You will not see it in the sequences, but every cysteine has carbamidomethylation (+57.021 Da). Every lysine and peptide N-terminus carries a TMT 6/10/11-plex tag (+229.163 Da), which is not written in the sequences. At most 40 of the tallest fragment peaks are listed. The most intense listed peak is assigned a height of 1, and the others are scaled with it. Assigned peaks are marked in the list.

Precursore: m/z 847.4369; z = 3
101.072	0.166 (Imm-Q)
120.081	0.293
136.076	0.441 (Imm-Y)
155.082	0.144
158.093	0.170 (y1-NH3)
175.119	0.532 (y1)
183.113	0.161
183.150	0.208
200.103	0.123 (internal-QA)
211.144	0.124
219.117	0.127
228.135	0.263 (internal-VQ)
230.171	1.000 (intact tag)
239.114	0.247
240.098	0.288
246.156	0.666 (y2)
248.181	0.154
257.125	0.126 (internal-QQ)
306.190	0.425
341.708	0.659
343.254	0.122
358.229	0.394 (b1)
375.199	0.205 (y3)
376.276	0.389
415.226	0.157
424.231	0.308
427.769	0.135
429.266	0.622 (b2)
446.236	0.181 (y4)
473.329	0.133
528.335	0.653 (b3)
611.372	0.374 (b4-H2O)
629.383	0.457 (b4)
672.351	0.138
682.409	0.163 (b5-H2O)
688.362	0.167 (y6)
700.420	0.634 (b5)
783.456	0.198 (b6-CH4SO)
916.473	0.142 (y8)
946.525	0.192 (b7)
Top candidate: QAVTAM[Oxidation]VQQASTYLDELAEAR - 0.99
Formula: C105[13C]4H179N28[15N]O38S; Precursor mass error: +3.8 ppm; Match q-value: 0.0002; Observed mass: 2539.289 Da

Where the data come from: Sample species: Emiliania huxleyi. Cleavage enzyme: trypsin. Fragmentation was carried out by HCD, with Q Exactive HF as the instrument.